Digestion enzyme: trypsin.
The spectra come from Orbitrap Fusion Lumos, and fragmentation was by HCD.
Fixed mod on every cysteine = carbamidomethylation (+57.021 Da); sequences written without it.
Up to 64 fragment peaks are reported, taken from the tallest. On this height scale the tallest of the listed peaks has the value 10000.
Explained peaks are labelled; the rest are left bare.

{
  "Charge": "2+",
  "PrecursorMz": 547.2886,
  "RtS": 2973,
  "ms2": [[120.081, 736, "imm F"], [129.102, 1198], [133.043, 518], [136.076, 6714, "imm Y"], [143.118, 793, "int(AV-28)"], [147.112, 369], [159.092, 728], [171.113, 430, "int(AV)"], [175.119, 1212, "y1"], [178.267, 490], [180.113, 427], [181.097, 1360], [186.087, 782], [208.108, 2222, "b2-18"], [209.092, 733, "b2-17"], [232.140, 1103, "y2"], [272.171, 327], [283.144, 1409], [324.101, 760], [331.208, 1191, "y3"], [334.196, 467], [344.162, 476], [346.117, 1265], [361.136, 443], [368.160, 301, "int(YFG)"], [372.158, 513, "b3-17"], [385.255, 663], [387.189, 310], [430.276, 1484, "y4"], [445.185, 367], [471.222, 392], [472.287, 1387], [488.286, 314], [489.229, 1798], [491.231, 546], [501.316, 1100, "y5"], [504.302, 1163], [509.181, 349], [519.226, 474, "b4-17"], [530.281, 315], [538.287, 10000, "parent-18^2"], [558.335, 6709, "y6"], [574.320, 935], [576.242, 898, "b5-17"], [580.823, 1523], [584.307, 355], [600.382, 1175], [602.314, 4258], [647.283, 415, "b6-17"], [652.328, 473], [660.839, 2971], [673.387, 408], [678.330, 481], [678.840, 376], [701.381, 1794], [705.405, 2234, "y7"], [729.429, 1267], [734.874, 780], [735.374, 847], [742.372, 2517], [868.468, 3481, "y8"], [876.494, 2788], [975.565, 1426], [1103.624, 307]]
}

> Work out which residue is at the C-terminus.
Residue: arginine (R).

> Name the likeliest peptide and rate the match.
1. QPYFGAVVGR, probability 90%

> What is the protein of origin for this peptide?
Galactose mutarotase (Galm, Q8K157), residues 69 to 78.